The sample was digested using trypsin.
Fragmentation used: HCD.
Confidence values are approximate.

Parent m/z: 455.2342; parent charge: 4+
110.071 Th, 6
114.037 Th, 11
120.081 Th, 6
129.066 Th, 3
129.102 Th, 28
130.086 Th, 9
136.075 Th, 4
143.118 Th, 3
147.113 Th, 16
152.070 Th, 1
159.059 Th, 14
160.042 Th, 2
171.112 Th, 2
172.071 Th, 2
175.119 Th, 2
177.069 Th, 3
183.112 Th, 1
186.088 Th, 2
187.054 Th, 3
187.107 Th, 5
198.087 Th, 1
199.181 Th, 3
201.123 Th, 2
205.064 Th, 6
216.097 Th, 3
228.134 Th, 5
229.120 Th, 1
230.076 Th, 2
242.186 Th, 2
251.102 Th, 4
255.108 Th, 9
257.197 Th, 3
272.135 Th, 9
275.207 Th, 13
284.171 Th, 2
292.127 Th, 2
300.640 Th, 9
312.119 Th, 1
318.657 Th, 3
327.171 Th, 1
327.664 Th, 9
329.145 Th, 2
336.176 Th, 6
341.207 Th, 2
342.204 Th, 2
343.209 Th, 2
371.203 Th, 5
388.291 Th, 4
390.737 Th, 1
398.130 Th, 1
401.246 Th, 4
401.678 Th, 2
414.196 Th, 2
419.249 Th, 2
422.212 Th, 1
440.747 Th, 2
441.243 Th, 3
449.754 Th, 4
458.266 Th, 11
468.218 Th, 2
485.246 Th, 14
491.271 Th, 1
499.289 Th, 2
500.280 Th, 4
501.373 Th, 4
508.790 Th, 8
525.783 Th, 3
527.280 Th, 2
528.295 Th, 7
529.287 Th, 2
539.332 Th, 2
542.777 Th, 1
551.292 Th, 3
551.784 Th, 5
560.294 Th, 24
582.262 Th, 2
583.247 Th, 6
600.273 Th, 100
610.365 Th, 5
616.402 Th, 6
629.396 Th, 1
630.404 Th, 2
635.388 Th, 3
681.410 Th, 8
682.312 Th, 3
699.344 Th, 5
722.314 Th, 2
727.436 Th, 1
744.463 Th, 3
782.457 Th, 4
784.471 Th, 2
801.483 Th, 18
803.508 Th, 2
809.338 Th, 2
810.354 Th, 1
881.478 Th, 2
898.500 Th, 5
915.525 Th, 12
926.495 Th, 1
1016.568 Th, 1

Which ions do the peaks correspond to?
| m/z | ion |
|---|---|
| 129.102 | y1-H2O |
| 130.086 | y1-NH3 |
| 147.113 | y1 |
| 172.071 | internal NG |
| 177.069 | internal CT-CO |
| 186.088 | internal GQ |
| 187.054 | internal CT-H2O |
| 198.087 | internal TN-H2O |
| 201.123 | internal DL-CO |
| 205.064 | internal CT |
| 216.097 | internal TN |
| 229.120 | internal DL |
| 230.076 | internal ND |
| 242.186 | internal IK |
| 255.108 | b2-NH3 |
| 257.197 | y2-H2O |
| 272.135 | b2 |
| 275.207 | y2 |
| 292.127 | b5-NH3 2+ |
| 300.640 | b5 2+ |
| 329.145 | internal VND |
| 342.204 | internal DLI |
| 343.209 | a3 |
| 371.203 | b3 |
| 388.291 | y3 |
| 401.246 | y7 2+ |
| 401.678 | b7 2+ |
| 414.196 | internal GQDL |
| 449.754 | y8-NH3 2+ |
| 458.266 | y8 2+ |
| 468.218 | b4-NH3 |
| 485.246 | b4 |
| 500.280 | y9-NH3 2+ |
| 501.373 | y4 |
| 508.790 | y9 2+ |
| 551.292 | y10-H2O 2+ |
| 551.784 | y10-NH3 2+ |
| 560.294 | y10 2+ |
| 582.262 | b5-H2O |
| 583.247 | b5-NH3 |
| 600.273 | b5 |
| 616.402 | y5 |
| 682.312 | b6-NH3 |
| 699.344 | b6 |
| 727.436 | y6-NH3 |
| 744.463 | y6 |
| 801.483 | y7 |
| 898.500 | y8-NH3 |
| 915.525 | y8 |
| 1016.568 | y9 |

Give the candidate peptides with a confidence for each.
DRVNDVCTNGQDLIKK
How sure: 99%